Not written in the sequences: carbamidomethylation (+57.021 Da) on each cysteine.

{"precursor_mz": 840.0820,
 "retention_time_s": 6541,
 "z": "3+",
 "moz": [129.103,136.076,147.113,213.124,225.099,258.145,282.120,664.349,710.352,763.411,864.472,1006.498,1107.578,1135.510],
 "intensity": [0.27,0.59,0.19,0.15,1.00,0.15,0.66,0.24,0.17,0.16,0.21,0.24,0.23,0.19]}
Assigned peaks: y1 (147.113); y6 (664.349); y7 (763.411); y8 (864.472); y10 (1107.578); b2 (225.099); b3 (282.120); b7 (710.352); b10 (1135.510); y1-H2O (129.103); y2-H2O (258.145); Imm-Y (136.076)
Possible sequences:
1. SHGLLSDYFDYIDKTVSSTLEK | strong
Mods: none
Matched intensity: 91%
Backbone bonds with an ion: 9 of 21
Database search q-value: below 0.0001
From protein: GLYCOALKALOID METABOLISM 4 (GAME4, A0A3Q7J325)
Protein positions: 146-167
Taxon: Solanum lycopersicum
Precursor neutral mass: 2517.224 Da
Stretches of unproven order: S1-H2, L4-D7, Y8-D10, Y11-I12, D13-K14, S17-E21

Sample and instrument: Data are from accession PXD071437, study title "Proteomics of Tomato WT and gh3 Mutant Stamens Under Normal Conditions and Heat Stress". Species: Solanum lycopersicum. Stamens ground, lysed in SDT buffer, FASP tryptic digestion, nano-UPLC coupled to Q Exactive Plus orbitrap mass spectrometer. Proteins were digested with trypsin.